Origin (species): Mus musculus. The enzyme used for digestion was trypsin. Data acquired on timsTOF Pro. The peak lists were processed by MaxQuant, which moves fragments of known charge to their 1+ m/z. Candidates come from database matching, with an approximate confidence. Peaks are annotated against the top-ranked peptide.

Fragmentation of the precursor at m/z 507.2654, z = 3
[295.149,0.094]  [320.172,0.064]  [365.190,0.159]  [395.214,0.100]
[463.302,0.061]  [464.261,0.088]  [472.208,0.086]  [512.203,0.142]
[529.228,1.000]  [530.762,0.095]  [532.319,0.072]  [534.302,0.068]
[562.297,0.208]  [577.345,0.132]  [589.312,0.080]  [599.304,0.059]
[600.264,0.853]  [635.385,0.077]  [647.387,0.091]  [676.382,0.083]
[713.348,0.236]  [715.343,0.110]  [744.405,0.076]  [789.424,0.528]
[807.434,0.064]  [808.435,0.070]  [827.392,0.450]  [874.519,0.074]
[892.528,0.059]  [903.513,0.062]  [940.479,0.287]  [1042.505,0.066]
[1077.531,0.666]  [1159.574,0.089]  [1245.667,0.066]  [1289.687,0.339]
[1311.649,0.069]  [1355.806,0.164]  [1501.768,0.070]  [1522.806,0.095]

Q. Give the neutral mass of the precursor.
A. The expression (m/z − 1.00728) × 3 evaluates to 1518.774 Da.

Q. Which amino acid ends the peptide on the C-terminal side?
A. R = arginine.

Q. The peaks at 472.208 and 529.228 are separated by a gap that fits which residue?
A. It works out to 57.020, which fits glycine (G) (residue mass 57.021).

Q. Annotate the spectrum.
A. 529.228 (y(4)), 600.264 (y(5)), 1077.531 (y(9)), 789.424 (b(7)-H2O), 827.392 (y(7)), 1289.687 (y(11)), 940.479 (y(8)), 713.348 (y(6)), 562.297 (b(5)-H2O), 365.190 (HLN internal), 512.203 (y(4)-NH3), 395.214 (b(7)-H2O++), 530.762 (y(9)-NH3++), 295.149 (y(2)-NH3), 1159.574 (y(10)-NH3), 464.261 (VHLN internal), 472.208 (y(3)), 807.434 (b(7)), 463.302 (LVHL internal)

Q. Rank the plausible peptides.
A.
#1 ETLVHLNLAGC[Carbamidomethyl]HR - 99%